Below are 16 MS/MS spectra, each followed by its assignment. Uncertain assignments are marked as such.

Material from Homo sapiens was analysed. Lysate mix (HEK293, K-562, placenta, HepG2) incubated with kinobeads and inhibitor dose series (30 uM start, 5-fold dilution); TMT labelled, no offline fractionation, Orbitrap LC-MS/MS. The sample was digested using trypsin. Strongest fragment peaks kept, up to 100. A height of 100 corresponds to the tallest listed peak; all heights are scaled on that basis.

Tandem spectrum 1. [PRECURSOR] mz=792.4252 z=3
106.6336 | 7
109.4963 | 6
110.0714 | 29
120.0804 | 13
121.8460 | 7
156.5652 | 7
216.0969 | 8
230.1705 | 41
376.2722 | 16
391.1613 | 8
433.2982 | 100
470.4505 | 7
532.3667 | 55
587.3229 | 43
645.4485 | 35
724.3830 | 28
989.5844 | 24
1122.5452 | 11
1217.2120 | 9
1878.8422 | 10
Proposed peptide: (tmt)-IEDHSGNGTFVNTELVGK(tmt)
Match confidence: strong, 90%
Assigned peaks:
376.27 → y1
433.30 → y2
532.37 → y3
645.45 → y4
989.58 → y7
587.32 → b3
724.38 → b4
1122.55 → b9-H2O
216.10 → int NT
110.07 → imm. H
120.08 → imm. F
230.17 → intact tag

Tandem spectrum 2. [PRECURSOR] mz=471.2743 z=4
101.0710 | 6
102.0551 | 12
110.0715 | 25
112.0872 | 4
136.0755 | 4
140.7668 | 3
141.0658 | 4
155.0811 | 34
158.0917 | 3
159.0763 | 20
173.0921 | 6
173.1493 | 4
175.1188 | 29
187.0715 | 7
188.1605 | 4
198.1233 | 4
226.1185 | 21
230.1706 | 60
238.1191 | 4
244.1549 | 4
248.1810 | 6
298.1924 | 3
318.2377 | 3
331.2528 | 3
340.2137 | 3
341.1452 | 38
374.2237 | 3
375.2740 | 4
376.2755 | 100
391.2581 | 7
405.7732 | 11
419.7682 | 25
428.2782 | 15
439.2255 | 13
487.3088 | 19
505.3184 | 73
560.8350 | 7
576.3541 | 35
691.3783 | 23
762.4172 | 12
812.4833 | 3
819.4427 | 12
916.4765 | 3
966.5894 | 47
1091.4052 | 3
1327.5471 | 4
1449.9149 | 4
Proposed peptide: (tmt)-K(tmt)GHGQPGADAEK(tmt)
Match confidence: very strong, 99%
Assigned peaks:
376.28 → y1
505.32 → y2
576.35 → y3
691.38 → y4
762.42 → y5
819.44 → y6
391.26 → b3(2+)
419.77 → b4(2+)
966.59 → b5
560.84 → b7(2+)
374.22 → b7(3+)
487.31 → y2-H2O
244.15 → y2-H2O(2+)
155.08 → int PG
159.08 → int AD-CO
187.07 → int AD
198.12 → int QP-CO
226.12 → int QP
341.15 → int PGAD
101.07 → imm. Q
102.06 → imm. E
110.07 → imm. H
230.17 → intact tag

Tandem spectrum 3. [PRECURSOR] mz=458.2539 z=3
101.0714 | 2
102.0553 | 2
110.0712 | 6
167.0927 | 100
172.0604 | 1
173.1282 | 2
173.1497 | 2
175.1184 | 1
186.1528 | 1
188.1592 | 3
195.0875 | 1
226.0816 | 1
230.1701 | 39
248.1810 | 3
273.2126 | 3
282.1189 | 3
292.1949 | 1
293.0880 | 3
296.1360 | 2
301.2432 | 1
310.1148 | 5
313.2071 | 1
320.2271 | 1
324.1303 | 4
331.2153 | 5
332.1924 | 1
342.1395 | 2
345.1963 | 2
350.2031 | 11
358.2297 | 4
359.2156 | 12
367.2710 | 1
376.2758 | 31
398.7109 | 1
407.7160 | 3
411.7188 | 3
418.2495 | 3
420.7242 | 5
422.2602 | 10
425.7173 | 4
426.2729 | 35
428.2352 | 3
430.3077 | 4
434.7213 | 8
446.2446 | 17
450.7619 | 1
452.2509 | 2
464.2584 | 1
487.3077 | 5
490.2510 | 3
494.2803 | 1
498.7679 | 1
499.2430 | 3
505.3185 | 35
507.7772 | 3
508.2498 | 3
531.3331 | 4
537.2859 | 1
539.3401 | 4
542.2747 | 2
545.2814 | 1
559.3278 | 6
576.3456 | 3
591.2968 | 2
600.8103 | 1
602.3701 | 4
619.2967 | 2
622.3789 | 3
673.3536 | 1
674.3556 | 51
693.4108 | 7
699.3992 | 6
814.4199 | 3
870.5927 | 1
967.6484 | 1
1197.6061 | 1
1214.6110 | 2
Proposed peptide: (tmt)-ESIDH(cam)EK(tmt)
Match confidence: strong, 90%
Assigned peaks:
376.28 → y1
505.32 → y2
699.40 → y3
350.20 → y3(2+)
814.42 → y4
407.72 → y4(2+)
464.26 → y5(2+)
507.78 → y6(2+)
359.22 → b1
446.24 → b2
559.33 → b3
674.36 → b4
434.72 → b5(2+)
499.24 → b6(2+)
487.31 → y2-H2O
398.71 → y4-H2O(2+)
498.77 → y6-H2O(2+)
428.24 → b2-H2O
425.72 → b5-H2O(2+)
331.22 → a1
418.25 → a2
531.33 → a3
452.25 → precursor-H2O(3+)
282.12 → int DH(cam)-CO
296.14 → int H(cam)E-CO
310.11 → int DH(cam)
324.13 → int H(cam)E
102.06 → imm. E
110.07 → imm. H
230.17 → intact tag

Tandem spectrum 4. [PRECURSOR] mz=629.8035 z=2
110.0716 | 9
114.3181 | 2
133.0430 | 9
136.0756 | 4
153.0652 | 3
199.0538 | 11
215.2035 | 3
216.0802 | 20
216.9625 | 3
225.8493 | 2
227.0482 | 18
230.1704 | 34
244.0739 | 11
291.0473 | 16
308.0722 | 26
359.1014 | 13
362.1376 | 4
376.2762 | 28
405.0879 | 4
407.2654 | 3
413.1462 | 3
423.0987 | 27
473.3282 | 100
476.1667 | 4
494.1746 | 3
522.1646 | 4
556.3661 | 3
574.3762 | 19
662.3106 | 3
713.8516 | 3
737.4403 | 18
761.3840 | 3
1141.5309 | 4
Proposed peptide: C(cam)M(ox)DVYTPK(tmt)
Match confidence: very strong, 99%
Assigned peaks:
376.28 → y1
473.33 → y2
574.38 → y3
737.44 → y4
308.07 → b2
423.10 → b3
522.16 → b4
556.37 → y3-H2O
244.07 → b2-CH4SO
359.10 → b3-CH4SO
405.09 → b3-H2O
133.04 → a1
494.17 → a4
362.14 → int M(ox)DV
136.08 → imm. Y
230.17 → intact tag

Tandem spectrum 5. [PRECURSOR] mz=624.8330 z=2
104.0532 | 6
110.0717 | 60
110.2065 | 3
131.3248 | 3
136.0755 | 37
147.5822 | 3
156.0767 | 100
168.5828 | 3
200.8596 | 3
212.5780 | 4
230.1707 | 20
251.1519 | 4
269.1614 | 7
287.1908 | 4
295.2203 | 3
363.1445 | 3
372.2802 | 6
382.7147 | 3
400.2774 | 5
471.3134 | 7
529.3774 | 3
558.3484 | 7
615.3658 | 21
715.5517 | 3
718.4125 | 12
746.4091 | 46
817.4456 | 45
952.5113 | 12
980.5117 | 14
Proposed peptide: (tmt)-GIASGMAYLH
Match confidence: very strong, 99%
Assigned peaks:
156.08 → y1
269.16 → y2
287.19 → b1
400.28 → b2
471.31 → b3
558.35 → b4
615.37 → b5
746.41 → b6
817.45 → b7
980.51 → b8
251.15 → y2-H2O
372.28 → a2
718.41 → a6
952.51 → a8
104.05 → imm. M
110.07 → imm. H
136.08 → imm. Y
230.17 → intact tag

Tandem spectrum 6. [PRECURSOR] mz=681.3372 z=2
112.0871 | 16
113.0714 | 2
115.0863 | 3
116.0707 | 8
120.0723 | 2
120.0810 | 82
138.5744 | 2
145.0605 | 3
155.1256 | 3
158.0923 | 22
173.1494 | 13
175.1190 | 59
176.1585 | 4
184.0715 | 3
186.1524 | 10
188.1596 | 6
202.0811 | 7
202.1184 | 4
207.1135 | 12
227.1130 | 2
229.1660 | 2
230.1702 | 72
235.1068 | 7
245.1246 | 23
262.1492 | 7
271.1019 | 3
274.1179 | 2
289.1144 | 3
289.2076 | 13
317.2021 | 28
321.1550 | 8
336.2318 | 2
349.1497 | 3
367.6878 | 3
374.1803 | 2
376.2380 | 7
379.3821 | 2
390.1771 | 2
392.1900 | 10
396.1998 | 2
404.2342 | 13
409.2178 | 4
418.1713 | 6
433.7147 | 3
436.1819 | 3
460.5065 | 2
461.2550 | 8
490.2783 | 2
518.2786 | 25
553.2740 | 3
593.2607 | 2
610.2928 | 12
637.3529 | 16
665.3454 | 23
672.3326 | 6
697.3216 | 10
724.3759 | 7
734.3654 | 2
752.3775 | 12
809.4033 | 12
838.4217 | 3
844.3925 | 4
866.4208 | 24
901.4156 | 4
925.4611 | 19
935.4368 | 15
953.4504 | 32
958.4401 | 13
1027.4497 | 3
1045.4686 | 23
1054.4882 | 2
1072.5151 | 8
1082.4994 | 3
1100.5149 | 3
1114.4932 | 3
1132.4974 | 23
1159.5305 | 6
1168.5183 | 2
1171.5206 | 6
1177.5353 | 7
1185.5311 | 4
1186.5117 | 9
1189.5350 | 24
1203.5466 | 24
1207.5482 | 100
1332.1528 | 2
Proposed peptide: (tmt)-SSGGFSGGSFSR
Match confidence: very strong, 99%
Assigned peaks:
175.12 → y1
262.15 → y2
409.22 → y3
553.27 → y5
610.29 → y6
697.32 → y7
844.39 → y8
901.42 → y9
958.44 → y10
1045.47 → y11
317.20 → b1
404.23 → b2
461.26 → b3
518.28 → b4
665.35 → b5
752.38 → b6
809.40 → b7
866.42 → b8
953.45 → b9
1100.51 → b10
158.09 → y1-NH3
245.12 → y2-NH3
392.19 → y3-NH3
593.26 → y6-NH3
1027.45 → y11-H2O
734.37 → b6-H2O
935.44 → b9-H2O
1082.50 → b10-H2O
289.21 → a1
376.24 → a2
490.28 → a4
637.35 → a5
838.42 → a8
925.46 → a9
672.33 → precursor-H2O(2+)
145.06 → int SG
184.07 → int SGG-H2O
202.08 → int SGG
207.11 → int FS-CO
235.11 → int FS
289.11 → int SGGS
349.15 → int SGGF
112.09 → imm. R-NH3
120.08 → imm. F
230.17 → intact tag

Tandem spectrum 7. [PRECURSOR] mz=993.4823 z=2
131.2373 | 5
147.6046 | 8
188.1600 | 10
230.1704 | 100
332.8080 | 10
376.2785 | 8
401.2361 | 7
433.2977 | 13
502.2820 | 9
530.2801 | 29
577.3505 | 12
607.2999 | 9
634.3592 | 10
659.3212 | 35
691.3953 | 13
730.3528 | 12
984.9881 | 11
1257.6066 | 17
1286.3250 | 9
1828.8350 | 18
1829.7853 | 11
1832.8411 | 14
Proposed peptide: (tmt)-GGGEEASGSGGGYGGGSGK(tmt)
Match confidence: strong, 90%
Assigned peaks:
376.28 → y1
433.30 → y2
577.35 → y4
691.40 → y6
401.24 → b3
530.28 → b4
659.32 → b5
730.35 → b6
502.28 → a4
230.17 → intact tag

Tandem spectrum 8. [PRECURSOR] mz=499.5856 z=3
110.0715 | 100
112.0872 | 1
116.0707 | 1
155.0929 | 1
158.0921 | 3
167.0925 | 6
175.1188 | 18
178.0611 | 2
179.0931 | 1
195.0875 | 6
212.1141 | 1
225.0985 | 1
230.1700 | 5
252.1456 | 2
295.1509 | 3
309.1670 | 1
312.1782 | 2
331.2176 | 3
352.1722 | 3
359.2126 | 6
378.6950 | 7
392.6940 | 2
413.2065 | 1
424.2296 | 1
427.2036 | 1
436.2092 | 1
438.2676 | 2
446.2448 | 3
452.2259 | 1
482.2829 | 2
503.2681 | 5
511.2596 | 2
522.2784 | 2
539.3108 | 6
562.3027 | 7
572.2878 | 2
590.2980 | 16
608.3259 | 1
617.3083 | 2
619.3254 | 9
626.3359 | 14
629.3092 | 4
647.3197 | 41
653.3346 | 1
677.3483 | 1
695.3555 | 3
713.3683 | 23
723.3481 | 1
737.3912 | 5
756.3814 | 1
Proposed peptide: (tmt)-ESGSGHSSGLGHR
Match confidence: very strong, 99%
Assigned peaks:
175.12 → y1
312.18 → y2
482.28 → y4
626.34 → y6
713.37 → y7
359.21 → b1
446.24 → b2
503.27 → b3
590.30 → b4
647.32 → b5
392.69 → b6(2+)
436.21 → b7(2+)
158.09 → y1-NH3
295.15 → y2-NH3
352.17 → y3-NH3
522.28 → y5-NH3
608.33 → y6-H2O
695.36 → y7-H2O
572.29 → b4-H2O
629.31 → b5-H2O
427.20 → b7-H2O(2+)
331.22 → a1
562.30 → a4
619.33 → a5
167.09 → int GH-CO
195.09 → int GH
225.10 → int HS
110.07 → imm. H
112.09 → imm. R-NH3
230.17 → intact tag

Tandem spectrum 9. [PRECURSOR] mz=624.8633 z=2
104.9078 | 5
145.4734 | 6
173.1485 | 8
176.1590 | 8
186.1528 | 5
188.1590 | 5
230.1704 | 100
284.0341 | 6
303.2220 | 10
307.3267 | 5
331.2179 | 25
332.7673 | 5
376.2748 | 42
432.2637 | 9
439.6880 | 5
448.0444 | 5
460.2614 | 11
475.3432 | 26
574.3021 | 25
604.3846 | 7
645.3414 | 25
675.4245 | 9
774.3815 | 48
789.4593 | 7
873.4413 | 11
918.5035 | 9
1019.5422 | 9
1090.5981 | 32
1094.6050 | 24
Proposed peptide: (tmt)-TENAEVK(tmt)
Match confidence: very strong, 99%
Assigned peaks:
376.27 → y1
475.34 → y2
604.38 → y3
675.42 → y4
789.46 → y5
918.50 → y6
331.22 → b1
460.26 → b2
574.30 → b3
645.34 → b4
774.38 → b5
873.44 → b6
303.22 → a1
432.26 → a2
230.17 → intact tag

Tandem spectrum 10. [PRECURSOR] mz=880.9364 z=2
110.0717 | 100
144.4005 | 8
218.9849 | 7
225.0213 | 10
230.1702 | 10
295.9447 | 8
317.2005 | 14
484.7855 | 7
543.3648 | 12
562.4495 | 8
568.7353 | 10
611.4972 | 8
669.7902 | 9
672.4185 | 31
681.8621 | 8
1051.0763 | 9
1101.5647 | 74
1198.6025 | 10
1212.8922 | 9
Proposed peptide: (tmt)-SLLEGQEDHYNNL
Match confidence: moderate, 70%
Could also be: something else - very weak, 30%
Assigned peaks:
317.20 → b1
543.36 → b3
672.42 → b4
1101.56 → b8
110.07 → imm. H
230.17 → intact tag

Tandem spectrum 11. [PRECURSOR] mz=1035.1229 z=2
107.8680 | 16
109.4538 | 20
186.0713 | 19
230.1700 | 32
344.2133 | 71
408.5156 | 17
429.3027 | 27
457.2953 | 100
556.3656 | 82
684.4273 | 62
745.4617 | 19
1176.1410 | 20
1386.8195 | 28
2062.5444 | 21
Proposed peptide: (tmt)-NIVQPLAETGLQLSK(tmt)
Match confidence: moderate, 80%
Could also be: something else - very weak, 20%
Assigned peaks:
344.21 → b1
457.30 → b2
556.37 → b3
684.43 → b4
429.30 → a2
230.17 → intact tag

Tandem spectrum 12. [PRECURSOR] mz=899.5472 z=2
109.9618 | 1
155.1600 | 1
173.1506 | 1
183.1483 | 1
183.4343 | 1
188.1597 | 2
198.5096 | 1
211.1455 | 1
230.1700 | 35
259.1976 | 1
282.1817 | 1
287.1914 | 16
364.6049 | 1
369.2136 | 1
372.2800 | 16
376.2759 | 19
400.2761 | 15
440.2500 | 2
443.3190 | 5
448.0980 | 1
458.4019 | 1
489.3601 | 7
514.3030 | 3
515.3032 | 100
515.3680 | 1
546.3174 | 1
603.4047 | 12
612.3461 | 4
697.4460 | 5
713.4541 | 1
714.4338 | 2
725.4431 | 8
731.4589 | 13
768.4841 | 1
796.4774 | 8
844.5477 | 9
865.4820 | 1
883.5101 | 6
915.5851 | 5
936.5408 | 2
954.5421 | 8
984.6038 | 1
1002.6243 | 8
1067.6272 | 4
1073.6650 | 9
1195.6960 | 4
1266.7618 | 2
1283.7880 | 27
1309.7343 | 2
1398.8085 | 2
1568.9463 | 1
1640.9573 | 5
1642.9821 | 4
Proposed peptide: (tmt)-GIDPIASAIQNLK(tmt)
Match confidence: very strong, 99%
Assigned peaks:
376.28 → y1
489.36 → y2
603.40 → y3
731.46 → y4
844.55 → y5
915.59 → y6
1002.62 → y7
1073.67 → y8
1283.79 → y10
1398.81 → y11
287.19 → b1
400.28 → b2
515.30 → b3
725.44 → b5
796.48 → b6
883.51 → b7
954.54 → b8
1067.63 → b9
1195.70 → b10
1309.73 → b11
713.45 → y4-H2O
714.43 → y4-NH3
984.60 → y7-H2O
1266.76 → y10-NH3
936.54 → b8-H2O
259.20 → a1
372.28 → a2
697.45 → a5
768.48 → a6
183.15 → int PI-CO
211.15 → int PI
282.18 → int PIA
369.21 → int PIAS
440.25 → int PIASA
230.17 → intact tag

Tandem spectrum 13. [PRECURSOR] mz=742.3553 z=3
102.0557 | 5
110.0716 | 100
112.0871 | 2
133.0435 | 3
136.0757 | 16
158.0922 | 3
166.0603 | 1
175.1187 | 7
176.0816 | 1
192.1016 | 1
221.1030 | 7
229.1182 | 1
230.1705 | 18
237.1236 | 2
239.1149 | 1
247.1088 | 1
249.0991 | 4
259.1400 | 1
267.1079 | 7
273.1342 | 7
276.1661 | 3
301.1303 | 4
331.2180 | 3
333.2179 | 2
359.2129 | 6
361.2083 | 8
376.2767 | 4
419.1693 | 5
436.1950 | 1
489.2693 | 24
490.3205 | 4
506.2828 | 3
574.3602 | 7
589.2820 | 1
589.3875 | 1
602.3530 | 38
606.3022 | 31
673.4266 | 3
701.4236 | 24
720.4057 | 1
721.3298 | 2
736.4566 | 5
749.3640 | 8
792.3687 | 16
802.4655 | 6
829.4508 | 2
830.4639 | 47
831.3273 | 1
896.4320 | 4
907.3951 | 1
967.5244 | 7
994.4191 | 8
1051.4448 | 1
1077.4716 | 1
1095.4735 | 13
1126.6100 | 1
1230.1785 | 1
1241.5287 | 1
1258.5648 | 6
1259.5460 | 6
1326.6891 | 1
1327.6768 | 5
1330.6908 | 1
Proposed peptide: (tmt)-MQLVEHYTSDADGLC(cam)TR
Match confidence: very strong, 99%
Assigned peaks:
175.12 → y1
276.17 → y2
436.20 → y3
606.30 → y5
721.33 → y6
792.37 → y7
907.40 → y8
994.42 → y9
1095.47 → y10
361.21 → b1
489.27 → b2
602.35 → b3
701.42 → b4
830.46 → b5
967.52 → b6
158.09 → y1-NH3
259.14 → y2-NH3
419.17 → y3-NH3
589.28 → y5-NH3
1077.47 → y10-H2O
333.22 → a1
574.36 → a3
673.43 → a4
802.47 → a5
229.12 → int VE
239.11 → int EH-CO
249.10 → int EH-H2O
267.11 → int EH
273.13 → int HY-CO
301.13 → int HY
102.06 → imm. E
110.07 → imm. H
112.09 → imm. R-NH3
133.04 → imm. C(cam)
136.08 → imm. Y
230.17 → intact tag

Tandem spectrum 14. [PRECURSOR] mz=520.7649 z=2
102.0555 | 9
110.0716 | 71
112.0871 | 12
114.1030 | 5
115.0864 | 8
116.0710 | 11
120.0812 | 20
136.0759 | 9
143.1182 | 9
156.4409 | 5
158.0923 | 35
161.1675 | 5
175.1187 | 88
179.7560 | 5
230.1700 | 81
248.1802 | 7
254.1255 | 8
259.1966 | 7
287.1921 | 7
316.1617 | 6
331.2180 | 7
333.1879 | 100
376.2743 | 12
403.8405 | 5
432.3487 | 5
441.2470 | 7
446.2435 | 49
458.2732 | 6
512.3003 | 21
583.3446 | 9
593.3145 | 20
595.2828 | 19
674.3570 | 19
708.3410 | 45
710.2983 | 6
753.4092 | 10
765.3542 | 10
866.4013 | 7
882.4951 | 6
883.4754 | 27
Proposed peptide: (tmt)-TDFDGTR
Match confidence: very strong, 98%
Assigned peaks:
175.12 → y1
333.19 → y3
595.28 → y5
331.22 → b1
446.24 → b2
593.31 → b3
708.34 → b4
765.35 → b5
866.40 → b6
158.09 → y1-NH3
316.16 → y3-NH3
112.09 → imm. R-NH3
120.08 → imm. F
230.17 → intact tag

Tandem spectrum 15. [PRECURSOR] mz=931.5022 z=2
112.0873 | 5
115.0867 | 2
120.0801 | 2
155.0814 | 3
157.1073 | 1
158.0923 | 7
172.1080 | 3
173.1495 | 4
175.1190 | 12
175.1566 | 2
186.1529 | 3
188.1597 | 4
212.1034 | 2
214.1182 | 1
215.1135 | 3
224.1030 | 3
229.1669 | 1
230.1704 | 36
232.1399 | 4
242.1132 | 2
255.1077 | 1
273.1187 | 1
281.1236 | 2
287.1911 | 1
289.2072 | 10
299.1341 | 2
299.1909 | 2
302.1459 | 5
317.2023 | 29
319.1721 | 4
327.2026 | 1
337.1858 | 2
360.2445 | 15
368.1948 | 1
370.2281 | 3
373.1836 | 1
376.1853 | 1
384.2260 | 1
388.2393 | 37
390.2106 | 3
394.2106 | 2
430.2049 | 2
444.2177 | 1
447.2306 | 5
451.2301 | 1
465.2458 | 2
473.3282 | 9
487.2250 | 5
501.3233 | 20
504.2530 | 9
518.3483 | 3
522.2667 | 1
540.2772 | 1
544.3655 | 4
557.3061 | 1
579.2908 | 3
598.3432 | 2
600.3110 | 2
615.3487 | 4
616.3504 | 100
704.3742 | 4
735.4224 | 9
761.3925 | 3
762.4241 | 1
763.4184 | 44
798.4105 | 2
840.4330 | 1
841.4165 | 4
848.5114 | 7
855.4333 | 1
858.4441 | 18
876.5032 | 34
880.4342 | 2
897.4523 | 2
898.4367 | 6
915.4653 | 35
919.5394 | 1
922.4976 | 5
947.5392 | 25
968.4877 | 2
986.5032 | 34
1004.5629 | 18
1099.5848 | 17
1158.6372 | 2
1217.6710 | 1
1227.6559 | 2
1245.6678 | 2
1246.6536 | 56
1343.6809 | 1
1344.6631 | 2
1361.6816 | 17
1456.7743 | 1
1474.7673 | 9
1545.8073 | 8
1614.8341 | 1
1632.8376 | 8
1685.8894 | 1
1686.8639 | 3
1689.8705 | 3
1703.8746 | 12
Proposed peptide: (tmt)-SALDFLAGPGSLGGASGR
Match confidence: very strong, 99%
Assigned peaks:
175.12 → y1
232.14 → y2
319.17 → y3
390.21 → y4
447.23 → y5
504.25 → y6
704.37 → y8
761.39 → y9
858.44 → y10
915.47 → y11
986.50 → y12
1099.58 → y13
1246.65 → y14
1361.68 → y15
1474.77 → y16
1545.81 → y17
317.20 → b1
388.24 → b2
501.32 → b3
616.35 → b4
763.42 → b5
876.50 → b6
947.54 → b7
1004.56 → b8
1158.64 → b10
1245.67 → b11
157.11 → y1-H2O
158.09 → y1-NH3
215.11 → y2-NH3
302.15 → y3-NH3
373.18 → y4-NH3
430.20 → y5-NH3
487.23 → y6-NH3
600.31 → y7-NH3
840.43 → y10-H2O
841.42 → y10-NH3
897.45 → y11-H2O
898.44 → y11-NH3
968.49 → y12-H2O
1343.68 → y15-H2O
1344.66 → y15-NH3
370.23 → b2-H2O
598.34 → b4-H2O
1227.66 → b11-H2O
289.21 → a1
360.24 → a2
473.33 → a3
735.42 → a5
848.51 → a6
919.54 → a7
1217.67 → a11
922.50 → precursor-H2O(2+)
155.08 → int GP
212.10 → int GPG
224.10 → int PGS-H2O
242.11 → int PGS
273.12 → int GGAS
299.13 → int GPGS
376.19 → int LDF
112.09 → imm. R-NH3
120.08 → imm. F
230.17 → intact tag

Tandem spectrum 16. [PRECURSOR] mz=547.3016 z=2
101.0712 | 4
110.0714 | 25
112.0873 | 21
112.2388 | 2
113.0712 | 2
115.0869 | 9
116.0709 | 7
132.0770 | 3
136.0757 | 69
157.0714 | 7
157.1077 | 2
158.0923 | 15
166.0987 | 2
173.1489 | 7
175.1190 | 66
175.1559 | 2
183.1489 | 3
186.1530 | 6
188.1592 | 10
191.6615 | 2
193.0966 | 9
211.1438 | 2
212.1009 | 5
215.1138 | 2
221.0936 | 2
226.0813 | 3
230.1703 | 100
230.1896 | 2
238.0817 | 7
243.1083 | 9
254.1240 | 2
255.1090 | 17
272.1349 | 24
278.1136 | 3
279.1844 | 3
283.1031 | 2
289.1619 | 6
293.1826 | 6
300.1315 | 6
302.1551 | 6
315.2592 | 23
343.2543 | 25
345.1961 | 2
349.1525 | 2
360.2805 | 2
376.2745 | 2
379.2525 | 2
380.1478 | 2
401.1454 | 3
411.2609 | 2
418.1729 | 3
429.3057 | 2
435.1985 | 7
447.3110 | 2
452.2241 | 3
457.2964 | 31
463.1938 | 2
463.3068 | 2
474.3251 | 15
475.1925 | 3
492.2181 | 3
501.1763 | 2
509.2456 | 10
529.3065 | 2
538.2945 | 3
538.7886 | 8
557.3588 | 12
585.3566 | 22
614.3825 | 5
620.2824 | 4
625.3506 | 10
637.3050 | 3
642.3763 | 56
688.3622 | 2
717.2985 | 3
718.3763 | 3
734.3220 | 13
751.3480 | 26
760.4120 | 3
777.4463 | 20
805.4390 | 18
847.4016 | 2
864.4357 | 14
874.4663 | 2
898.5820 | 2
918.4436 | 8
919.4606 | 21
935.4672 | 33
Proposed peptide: (tmt)-LNQGYNR
Match confidence: very strong, 99%
Assigned peaks:
175.12 → y1
289.16 → y2
452.22 → y3
509.25 → y4
637.31 → y5
751.35 → y6
343.25 → b1
457.30 → b2
585.36 → b3
642.38 → b4
805.44 → b5
157.11 → y1-H2O
158.09 → y1-NH3
272.13 → y2-NH3
435.20 → y3-NH3
492.22 → y4-NH3
620.28 → y5-NH3
734.32 → y6-NH3
625.35 → b4-NH3
315.26 → a1
429.31 → a2
557.36 → a3
614.38 → a4
777.45 → a5
538.29 → precursor-H2O(2+)
538.79 → precursor-NH3(2+)
193.10 → int GY-CO
215.11 → int NQ-CO
221.09 → int GY
243.11 → int NQ
278.11 → int YN
300.13 → int NQG
349.15 → int QGY
463.19 → int NQGY
101.07 → imm. Q
112.09 → imm. R-NH3
136.08 → imm. Y
230.17 → intact tag